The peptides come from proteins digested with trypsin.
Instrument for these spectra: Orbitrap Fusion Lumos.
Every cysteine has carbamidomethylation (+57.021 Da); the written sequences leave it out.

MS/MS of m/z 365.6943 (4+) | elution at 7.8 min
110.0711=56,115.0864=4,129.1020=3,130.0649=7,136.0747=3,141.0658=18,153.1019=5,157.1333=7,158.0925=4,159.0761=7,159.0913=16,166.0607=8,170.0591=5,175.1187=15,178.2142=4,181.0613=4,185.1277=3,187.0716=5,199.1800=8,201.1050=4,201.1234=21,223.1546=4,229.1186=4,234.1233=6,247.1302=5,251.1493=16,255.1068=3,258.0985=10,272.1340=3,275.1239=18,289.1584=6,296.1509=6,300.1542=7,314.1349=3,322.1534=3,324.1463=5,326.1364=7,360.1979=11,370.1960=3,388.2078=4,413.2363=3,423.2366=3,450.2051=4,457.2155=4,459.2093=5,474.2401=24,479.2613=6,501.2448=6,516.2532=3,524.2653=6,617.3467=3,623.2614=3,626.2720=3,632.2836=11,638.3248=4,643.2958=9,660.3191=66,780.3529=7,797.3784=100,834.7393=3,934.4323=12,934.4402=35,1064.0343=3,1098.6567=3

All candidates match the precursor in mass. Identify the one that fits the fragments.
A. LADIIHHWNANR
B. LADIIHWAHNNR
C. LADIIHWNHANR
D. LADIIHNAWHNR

Answer: A (LADIIHHWNANR). How many b and y ions match? 12 for A, 9 for B, 10 for C and 9 for D.

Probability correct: 0.99
Peak identities: 110.07 [immonium H] | 157.13 [a2] | 158.09 [y1-NH3] | 159.08 [internal AD-CO] | 159.09 [immonium W] | 175.12 [y1] | 185.13 [b2] | 187.07 [internal AD] | 201.12 [internal DI-CO] | 223.15 [internal IH-CO] | 229.12 [internal DI] | 247.13 [internal HH-CO] | 251.15 [internal IH] | 272.13 [y2-NH3] | 275.12 [internal HH] | 289.16 [y2] | 296.15 [internal HW-CO] | 300.15 [b3] | 322.15 [y5-NH3++] | 324.15 [internal HW] | 360.20 [y3] | 388.21 [internal IHH] | 413.24 [b4] | 457.22 [y4-NH3] | 459.21 [y7-NH3++] | 474.24 [y4] | 479.26 [internal DIIH] | 524.27 [y8++] | 638.32 [y10++] | 643.30 [y5-NH3] | 660.32 [y5] | 780.35 [y6-NH3] | 797.38 [y6] | 934.44 [y7]